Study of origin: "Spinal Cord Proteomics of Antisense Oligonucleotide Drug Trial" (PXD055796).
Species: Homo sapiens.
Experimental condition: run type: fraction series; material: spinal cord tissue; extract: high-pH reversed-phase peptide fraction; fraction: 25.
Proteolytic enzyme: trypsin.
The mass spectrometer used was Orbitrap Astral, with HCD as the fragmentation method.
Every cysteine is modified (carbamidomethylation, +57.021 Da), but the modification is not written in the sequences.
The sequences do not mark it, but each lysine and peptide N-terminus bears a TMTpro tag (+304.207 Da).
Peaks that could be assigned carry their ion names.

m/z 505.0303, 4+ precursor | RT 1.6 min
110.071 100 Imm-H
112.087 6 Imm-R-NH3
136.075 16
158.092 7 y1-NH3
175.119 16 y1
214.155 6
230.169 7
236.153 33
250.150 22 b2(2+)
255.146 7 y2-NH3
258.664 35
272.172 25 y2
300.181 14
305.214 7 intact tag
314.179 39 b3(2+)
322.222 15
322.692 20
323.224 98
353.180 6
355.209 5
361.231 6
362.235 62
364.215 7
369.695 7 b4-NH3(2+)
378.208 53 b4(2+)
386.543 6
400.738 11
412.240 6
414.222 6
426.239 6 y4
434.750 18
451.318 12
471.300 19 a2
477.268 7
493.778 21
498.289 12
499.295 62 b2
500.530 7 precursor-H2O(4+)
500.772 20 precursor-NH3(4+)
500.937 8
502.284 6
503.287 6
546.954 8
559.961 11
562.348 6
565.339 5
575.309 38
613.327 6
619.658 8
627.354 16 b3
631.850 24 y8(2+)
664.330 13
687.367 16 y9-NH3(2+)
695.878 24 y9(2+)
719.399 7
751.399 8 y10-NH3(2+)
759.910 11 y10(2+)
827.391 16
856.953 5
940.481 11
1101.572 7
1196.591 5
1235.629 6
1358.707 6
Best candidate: HGQQCLKMPGPR (0.80); GHQQCLKMPGPR (0.10)
The order of two neighbouring residues is in doubt.